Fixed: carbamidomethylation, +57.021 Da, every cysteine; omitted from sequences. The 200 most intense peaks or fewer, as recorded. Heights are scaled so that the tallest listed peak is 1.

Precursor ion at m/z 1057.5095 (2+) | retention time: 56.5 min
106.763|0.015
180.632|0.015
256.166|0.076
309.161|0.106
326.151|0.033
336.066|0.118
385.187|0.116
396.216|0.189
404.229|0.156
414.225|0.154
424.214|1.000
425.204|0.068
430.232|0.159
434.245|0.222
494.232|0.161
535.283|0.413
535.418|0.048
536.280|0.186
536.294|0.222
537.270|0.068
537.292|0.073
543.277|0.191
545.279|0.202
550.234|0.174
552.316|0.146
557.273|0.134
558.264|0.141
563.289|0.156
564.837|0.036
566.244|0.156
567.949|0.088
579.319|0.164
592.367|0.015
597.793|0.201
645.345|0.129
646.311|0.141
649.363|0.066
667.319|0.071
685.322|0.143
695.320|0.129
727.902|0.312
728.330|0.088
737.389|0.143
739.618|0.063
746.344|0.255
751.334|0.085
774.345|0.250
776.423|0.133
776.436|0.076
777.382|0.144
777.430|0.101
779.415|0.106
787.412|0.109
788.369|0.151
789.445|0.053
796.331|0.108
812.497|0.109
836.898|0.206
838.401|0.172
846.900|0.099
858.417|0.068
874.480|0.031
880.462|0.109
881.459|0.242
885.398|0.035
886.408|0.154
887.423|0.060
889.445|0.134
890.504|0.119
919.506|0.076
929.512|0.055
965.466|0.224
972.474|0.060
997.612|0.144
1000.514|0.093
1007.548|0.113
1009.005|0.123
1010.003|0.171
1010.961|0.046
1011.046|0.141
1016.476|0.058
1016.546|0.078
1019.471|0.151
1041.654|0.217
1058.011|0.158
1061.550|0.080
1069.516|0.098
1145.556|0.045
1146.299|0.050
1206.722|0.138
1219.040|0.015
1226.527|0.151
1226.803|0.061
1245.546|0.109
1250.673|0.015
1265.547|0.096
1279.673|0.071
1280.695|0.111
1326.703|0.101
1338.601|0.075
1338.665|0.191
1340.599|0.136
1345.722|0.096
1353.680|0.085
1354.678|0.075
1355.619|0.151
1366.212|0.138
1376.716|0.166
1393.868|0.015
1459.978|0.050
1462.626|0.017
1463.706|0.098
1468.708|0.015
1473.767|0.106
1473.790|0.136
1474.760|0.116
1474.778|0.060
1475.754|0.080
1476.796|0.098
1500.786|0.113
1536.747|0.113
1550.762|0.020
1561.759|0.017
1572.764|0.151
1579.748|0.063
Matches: {"LSMKEGDPAIYAERAGYDK": "strong"}
Monoisotopic mass: 2113.0150 Da
Error: -5.0 ppm
Share of listed intensity explained: 6%
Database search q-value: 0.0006
Source protein: Testin (TES, Q9UGI8)
Position in protein: 241-259
Marked peaks: 425.20 y3, 838.40 y7, 1353.68 y12, 1468.71 y13, 646.31 b6, 858.42 b8, 1561.76 b14, 836.90 b16-NH3++, 1354.68 y12 13C

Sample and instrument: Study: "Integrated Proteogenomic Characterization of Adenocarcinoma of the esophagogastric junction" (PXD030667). The biological material was derived from Homo sapiens. The proteins were cleaved with trypsin. Instrument used: autoflex.